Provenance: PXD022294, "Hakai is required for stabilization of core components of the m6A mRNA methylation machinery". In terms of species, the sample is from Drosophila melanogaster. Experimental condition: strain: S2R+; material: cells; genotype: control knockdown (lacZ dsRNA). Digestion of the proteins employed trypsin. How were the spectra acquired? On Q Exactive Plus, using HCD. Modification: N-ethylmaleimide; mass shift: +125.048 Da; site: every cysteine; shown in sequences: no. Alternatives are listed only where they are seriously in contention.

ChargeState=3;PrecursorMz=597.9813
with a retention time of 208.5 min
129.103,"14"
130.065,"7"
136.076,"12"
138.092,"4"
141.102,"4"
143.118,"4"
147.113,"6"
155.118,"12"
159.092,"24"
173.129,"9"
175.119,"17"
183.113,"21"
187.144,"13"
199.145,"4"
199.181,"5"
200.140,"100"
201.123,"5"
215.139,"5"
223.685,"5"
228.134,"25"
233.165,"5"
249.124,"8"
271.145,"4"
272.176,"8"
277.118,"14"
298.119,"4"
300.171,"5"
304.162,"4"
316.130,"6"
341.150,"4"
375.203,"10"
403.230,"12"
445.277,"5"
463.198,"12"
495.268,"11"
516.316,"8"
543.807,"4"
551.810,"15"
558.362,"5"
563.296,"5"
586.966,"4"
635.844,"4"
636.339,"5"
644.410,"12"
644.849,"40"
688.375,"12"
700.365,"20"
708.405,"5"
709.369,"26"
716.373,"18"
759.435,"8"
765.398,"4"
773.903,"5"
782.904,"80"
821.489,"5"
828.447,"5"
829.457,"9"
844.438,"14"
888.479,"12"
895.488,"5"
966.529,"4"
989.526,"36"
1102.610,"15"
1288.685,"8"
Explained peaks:
a2: 200.140
y12^2: 782.904
y10^2: 644.849
y8: 989.526
y11^2: 709.369
b2: 228.134
imm W: 159.092
y11-18^2: 700.365
y1: 175.119
y9^2: 551.810
y9: 1102.610
internal FE: 277.118
internal LT-28: 187.144
internal FEW: 463.198
y7: 888.479
y5: 644.410
y3: 403.230
y8^2: 495.268
b3: 375.203
y6: 759.435
y4: 516.316
internal FE-28: 249.124
internal WL-28: 272.176
y10: 1288.685
internal EW: 316.130
internal LT: 215.139
internal WL: 300.171
y12-18^2: 773.903
y10-17^2: 636.339
internal EW-18: 298.119
y2: 304.162
y10-18^2: 635.844
Best candidate: NLFEWLTEDKIVER
Posterior probability: 99%
Alternative assignments: none
Modified residues: none
Chemical formula: C82H126N20O25
Monoisotopic mass: 1790.9203 Da
Precursor error: +1.0 ppm
Explained intensity: 72%
Bond coverage: 12 of 13
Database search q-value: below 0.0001
Taxon: Drosophila melanogaster
Precursor neutral mass: 1790.922 Da
Order taken from the database: N1-L2